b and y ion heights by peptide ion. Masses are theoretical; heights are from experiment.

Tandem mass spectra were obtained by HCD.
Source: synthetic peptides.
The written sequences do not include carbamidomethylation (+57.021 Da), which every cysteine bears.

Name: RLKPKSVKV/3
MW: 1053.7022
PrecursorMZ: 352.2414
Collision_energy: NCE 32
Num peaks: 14
118.086 600 y1
246.181 469 y2
248.174 123 b4²⁺
270.192 365 b2
312.221 659 b5²⁺
355.737 415 b6²⁺
398.287 999 b3
405.271 477 b7²⁺
432.282 182 y4
469.319 247 b8²⁺
560.377 138 y5
623.435 443 b5
710.467 151 b6
809.536 152 b7

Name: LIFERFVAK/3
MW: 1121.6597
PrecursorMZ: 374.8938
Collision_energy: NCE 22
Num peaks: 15
147.113 45 y1
218.150 27 y2
227.175 60 b2
310.698 9 y5²⁺
317.218 2 y3
374.244 5 b3
375.219 53 y6²⁺
403.732 1 b6²⁺
448.753 999 y7²⁺
464.287 3 y4
505.295 293 y8²⁺
620.388 6 y5
749.430 8 y6
806.456 1 b6
896.499 5 y7

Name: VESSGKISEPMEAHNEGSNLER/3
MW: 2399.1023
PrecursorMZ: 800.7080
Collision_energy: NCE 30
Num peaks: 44
175.119 237 y1
229.118 457 b2
304.162 21 y2
316.150 88 b3
403.182 14 b4
417.246 15 y3
460.204 46 b5
507.759 51 b10²⁺
528.247 561 y9²⁺
531.289 17 y4
563.765 284 y10²⁺
588.299 126 b6
618.321 27 y5
628.287 122 y11²⁺
637.800 21 b12²⁺
675.342 357 y6
693.807 17 y12²⁺
701.383 210 b7
741.848 114 b14²⁺
742.333 999 y13²⁺
788.415 54 b8
798.870 126 b15²⁺
804.385 370 y7
806.855 107 y14²⁺
850.371 684 y15²⁺
863.391 82 b16²⁺
906.913 597 y16²⁺
917.457 228 b9
918.428 909 y8
970.960 159 y17²⁺
992.439 24 b19²⁺
999.471 160 y18²⁺
1042.987 120 y19²⁺
1055.486 386 y9
1086.503 403 y20²⁺
1126.524 227 y10
1145.551 23 b11
1151.024 40 y21²⁺
1255.566 78 y11
1274.593 52 b12
1345.630 109 b13
1386.607 26 y12
1483.659 157 y13
1699.734 26 y15

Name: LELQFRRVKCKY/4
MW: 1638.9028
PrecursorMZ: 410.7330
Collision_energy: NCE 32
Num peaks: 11
182.081 999 y1
243.134 73 b2
310.176 98 y2
337.196 136 y7³⁺
428.905 37 y9³⁺
466.599 450 y10³⁺
509.614 789 y11³⁺
578.824 22 y8²⁺
642.853 79 y9²⁺
665.874 40 b10²⁺
699.395 42 y10²⁺

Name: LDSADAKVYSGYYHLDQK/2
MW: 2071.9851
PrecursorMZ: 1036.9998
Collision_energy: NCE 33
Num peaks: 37
147.113 100 y1
229.118 458 b2
275.171 415 y2
316.150 272 b3
387.187 59 b4
390.198 554 y3
502.214 375 b5
503.282 460 y4
573.251 338 b6
640.341 689 y5
686.830 22 y11²⁺
701.346 224 b7
750.878 66 y12²⁺
785.862 175 b14²⁺
800.415 590 b8
803.405 328 y6
843.910 58 y14²⁺
879.428 40 y15²⁺
899.918 184 b16²⁺
922.944 146 y16²⁺
963.478 177 b9
963.947 57 b17²⁺
966.468 80 y7
980.458 62 y17²⁺
1023.489 261 y8
1050.510 55 b10
1107.532 47 b11
1110.521 529 y9
1270.595 63 b12
1273.585 999 y10
1372.653 595 y11
1433.658 143 b13
1500.748 212 y12
1570.717 129 b14
1683.801 69 b15
1686.812 59 y14
1798.828 94 b16

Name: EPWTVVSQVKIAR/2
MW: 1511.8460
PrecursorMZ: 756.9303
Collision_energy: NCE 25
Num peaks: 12
175.119 67 y1
246.156 94 y2
359.240 102 y3
487.335 72 y4
613.298 83 b5
643.883 521 y11²⁺
692.409 392 y12²⁺
712.366 78 b6
801.494 638 y7
900.562 999 y8
999.631 283 y9
1100.679 294 y10

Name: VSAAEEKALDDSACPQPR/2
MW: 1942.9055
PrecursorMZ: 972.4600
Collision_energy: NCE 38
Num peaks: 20
175.119 105 y1
187.108 116 b2
258.145 290 b3
272.172 298 y2
329.182 176 b4
458.225 113 b5
497.283 454 y4
587.267 36 b6
657.314 202 y5
679.330 51 y12²⁺
728.351 137 y6
786.399 140 b8
815.383 999 y7
930.410 701 y8
1045.437 615 y9
1158.521 647 y10
1229.558 871 y11
1357.653 299 y12
1486.695 139 y13
1615.738 94 y14

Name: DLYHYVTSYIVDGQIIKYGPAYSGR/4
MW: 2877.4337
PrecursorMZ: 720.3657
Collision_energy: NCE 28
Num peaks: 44
175.119 29 y1
229.118 14 b2
232.140 17 y2
319.172 56 y3
325.666 137 y6²⁺
354.177 13 y7²⁺
396.190 18 b6²⁺
446.714 20 b7²⁺
482.236 112 y4
490.230 16 b8²⁺
499.756 107 y9²⁺
529.241 46 b4
541.954 20 y15³⁺
553.273 64 y5
556.298 211 y10²⁺
571.761 57 b9²⁺
612.840 138 y11²⁺
628.303 57 b10²⁺
650.326 285 y6
676.870 62 y12²⁺
692.304 123 b5
705.380 559 y13²⁺
707.347 284 y7
735.351 14 b12²⁺
762.894 911 y14²⁺
791.372 182 b6
812.428 999 y15²⁺
827.891 25 b14²⁺
868.970 293 y16²⁺
870.410 317 y8
884.433 48 b15²⁺
892.420 109 b7
950.502 60 y17²⁺
979.452 182 b8
994.018 36 y18²⁺
998.505 168 y9
1044.542 12 y19²⁺
1086.554 11 b18²⁺
1111.589 100 y10
1115.065 31 b19²⁺
1142.515 229 b9
1224.674 18 y11
1255.599 175 b10
1354.668 24 b11

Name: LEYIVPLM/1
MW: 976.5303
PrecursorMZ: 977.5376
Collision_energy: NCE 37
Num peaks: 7
150.058 19 y1
243.134 999 b2
263.142 98 y2
360.195 138 y3
406.197 569 b3
459.264 17 y4
519.281 19 b4

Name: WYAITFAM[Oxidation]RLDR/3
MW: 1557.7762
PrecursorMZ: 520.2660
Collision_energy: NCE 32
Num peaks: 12
175.119 306 y1
290.146 11 y2
350.150 106 b2
389.205 10 y6²⁺
403.230 20 y3
421.187 64 b3
462.740 50 y7²⁺
513.263 215 y8²⁺
559.331 19 y4
569.805 325 y9²⁺
605.324 999 y10²⁺
686.856 642 y11²⁺

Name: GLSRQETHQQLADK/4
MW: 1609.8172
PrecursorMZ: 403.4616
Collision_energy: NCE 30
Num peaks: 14
147.113 308 y1
171.113 108 b2
262.140 185 y2
333.177 185 y3
357.181 20 y9³⁺
420.222 115 y7²⁺
446.261 87 y4
470.746 125 y8²⁺
480.911 999 y12³⁺
518.606 21 y13³⁺
519.260 76 b9²⁺
574.320 104 y5
583.289 45 b10²⁺
702.378 117 y6

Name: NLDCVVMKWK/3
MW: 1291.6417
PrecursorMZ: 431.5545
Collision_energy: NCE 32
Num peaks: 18
147.113 408 y1
228.134 136 b2
231.147 49 y3²⁺
296.667 147 y4²⁺
333.192 993 y2
343.161 43 b3
346.202 233 y5²⁺
395.736 81 y6²⁺
461.287 571 y3
475.751 597 y7²⁺
503.192 15 b4
533.265 503 y8²⁺
589.807 94 y9²⁺
592.328 999 y4
691.396 970 y5
790.464 440 y6
950.495 63 y7
1065.522 32 y8

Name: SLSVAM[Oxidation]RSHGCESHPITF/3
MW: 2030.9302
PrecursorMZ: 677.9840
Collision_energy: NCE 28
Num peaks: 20
166.086 113 y1
201.123 485 b2
267.134 444 y2
288.155 209 b3
477.271 389 y4
493.248 108 b9²⁺
521.759 40 b10²⁺
601.774 30 b11²⁺
666.295 123 b12²⁺
709.811 201 b13²⁺
714.328 63 y12²⁺
778.341 999 b14²⁺
787.846 71 y13²⁺
823.364 282 y14²⁺
826.867 107 b15²⁺
830.404 31 y7
872.898 122 y15²⁺
883.409 175 b16²⁺
916.414 694 y16²⁺
1047.456 74 y9

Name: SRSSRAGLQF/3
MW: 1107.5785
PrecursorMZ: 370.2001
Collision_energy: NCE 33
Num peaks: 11
166.086 919 y1
244.140 54 b2
287.656 166 b5²⁺
323.175 44 b6²⁺
331.172 38 b3
351.686 999 b7²⁺
408.228 592 b8²⁺
464.250 61 y4
472.257 262 b9²⁺
702.364 128 b7
815.448 52 b8